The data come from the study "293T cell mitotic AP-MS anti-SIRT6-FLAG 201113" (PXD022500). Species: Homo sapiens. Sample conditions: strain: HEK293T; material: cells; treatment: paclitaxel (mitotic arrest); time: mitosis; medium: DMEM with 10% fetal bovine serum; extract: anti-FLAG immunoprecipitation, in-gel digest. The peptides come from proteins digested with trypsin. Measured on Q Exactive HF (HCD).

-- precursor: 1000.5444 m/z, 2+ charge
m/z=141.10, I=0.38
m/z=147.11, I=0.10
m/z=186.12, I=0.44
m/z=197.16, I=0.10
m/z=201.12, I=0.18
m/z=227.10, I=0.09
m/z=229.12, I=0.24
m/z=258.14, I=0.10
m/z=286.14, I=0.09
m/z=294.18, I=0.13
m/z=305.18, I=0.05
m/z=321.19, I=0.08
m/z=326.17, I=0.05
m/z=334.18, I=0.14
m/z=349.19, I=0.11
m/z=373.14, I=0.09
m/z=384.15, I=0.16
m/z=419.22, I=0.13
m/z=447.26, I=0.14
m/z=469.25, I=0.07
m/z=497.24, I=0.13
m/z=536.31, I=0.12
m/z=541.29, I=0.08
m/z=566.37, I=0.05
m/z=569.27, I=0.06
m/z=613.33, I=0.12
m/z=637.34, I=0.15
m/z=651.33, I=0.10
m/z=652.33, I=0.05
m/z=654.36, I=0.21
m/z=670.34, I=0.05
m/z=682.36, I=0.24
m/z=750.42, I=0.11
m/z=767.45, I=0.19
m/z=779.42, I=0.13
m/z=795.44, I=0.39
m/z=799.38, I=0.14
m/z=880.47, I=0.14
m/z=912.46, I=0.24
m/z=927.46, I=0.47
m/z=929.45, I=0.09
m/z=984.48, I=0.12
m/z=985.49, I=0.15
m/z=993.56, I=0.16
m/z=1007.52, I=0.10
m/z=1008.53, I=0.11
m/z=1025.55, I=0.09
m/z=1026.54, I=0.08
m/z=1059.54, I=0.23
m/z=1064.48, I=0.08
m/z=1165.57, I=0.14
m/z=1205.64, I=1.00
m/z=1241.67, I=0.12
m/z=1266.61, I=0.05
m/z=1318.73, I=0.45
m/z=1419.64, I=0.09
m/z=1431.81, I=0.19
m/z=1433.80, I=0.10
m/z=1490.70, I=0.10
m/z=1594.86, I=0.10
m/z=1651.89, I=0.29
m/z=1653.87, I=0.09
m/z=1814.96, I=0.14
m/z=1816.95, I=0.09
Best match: (+57.02)-KYGYILPDITKDELFK
Match confidence: 55%
Other possibilities: K(+57.02)YGYILPDITKDELFK, 35%
Protein match: Large ribosomal subunit protein uL15m (MRPL15, Q9P015); Location: 239-254; Taxon: Homo sapiens; Precursor neutral mass: 1999.074 Da
Ions assigned, taking the likeliest candidate:
147.11 y1
186.12 b1
201.12 internal DI-28
229.12 internal DI
294.18 y2
321.19 a2
326.17 internal LPD
334.18 internal GYI
349.19 b2
384.15 internal YGY
447.26 internal GYIL
497.24 internal YGYI
536.31 y4
569.27 b4
651.33 y5
654.36 a5
670.34 internal PDITKD
682.36 b5
767.45 a6
779.42 y6
795.44 b6
880.47 y7
993.56 y8
1007.52 b8
1008.53 b8 isotope
1205.64 y10
1318.73 y11
1431.81 y12
1594.86 y13
1651.89 y14
1814.96 y15